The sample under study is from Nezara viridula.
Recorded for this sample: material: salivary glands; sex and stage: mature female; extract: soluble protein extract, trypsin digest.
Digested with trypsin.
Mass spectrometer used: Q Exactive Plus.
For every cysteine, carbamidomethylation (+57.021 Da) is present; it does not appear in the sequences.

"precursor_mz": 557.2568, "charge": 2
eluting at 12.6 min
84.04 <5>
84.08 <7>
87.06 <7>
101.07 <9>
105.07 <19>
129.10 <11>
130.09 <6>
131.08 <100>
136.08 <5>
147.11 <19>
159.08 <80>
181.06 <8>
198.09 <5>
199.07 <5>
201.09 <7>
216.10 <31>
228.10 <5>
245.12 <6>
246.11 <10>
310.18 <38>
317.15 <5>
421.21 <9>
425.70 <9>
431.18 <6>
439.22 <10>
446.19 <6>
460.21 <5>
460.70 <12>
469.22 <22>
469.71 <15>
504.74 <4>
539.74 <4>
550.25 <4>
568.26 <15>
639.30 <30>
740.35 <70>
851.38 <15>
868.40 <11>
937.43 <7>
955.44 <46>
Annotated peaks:
- y1+ +K, 147.11
- y2+ +Y, 310.18
- y3+ +E, 439.22
- y4+ +E, 568.26
- y5+ +A, 639.30
- y6+ +T, 740.35
- y7+ +Q, 868.40
- y8+ +S, 955.44
- b2+ +SA, 159.08
- b3+ +S, 246.11
- y1-H2O+, 129.10
- y1-NH3+, 130.09
- y3-H2O+, 421.21
- y4-H2O+, 550.25
- y7-NH3+, 851.38
- y7-H2O++, 425.70
- y8-H2O+, 937.43
- y8-H2O++, 469.22
- y8-NH3++, 469.71
- y9-H2O++, 504.74
- b3-H2O+, 228.10
- a2+, 131.08
- int(SQ-H2O), 198.09
- int(AE), 201.09
- int(SQ), 216.10
- int(SQT), 317.15
- int(TAEE), 431.18
- immonium E-H2O, 84.04
- immonium K-NH3, 84.08
- immonium Q, 101.07
- immonium Y, 136.08
Plausible peptides:
1. SASQTAEEYK - firm, 99%
Modified residues: none
Chemical formula: C46H72N12O20
Error: +0.4 ppm
Explained intensity: 90%
Bond coverage: 8 of 9
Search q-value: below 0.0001
Source protein: Serine/threonine-protein phosphatase 5 (NEZAVI_LOCUS6633, A0A9P0H702)
Observed mass: 1112.499 Da